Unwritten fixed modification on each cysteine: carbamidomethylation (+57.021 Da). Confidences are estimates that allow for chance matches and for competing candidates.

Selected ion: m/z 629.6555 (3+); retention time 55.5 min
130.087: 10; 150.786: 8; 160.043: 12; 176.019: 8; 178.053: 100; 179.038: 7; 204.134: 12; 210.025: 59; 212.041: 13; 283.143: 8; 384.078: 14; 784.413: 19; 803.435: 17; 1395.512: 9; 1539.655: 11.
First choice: KPTRWDYHDVEKQGK
Reliability: 0.60
Also possible: anything else (confidence 0.40)
Identified fragments: 784.413 = b6+; 803.435 = y7+; 204.134 = y2+; 130.087 = y1-NH3+

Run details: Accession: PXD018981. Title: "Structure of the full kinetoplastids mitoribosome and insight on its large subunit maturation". Species in the dataset: Leishmania tarentolae and Trypanosoma cruzi cruzi. The proteins were cleaved with trypsin. Precursors were fragmented using HCD; instrument: Q Exactive.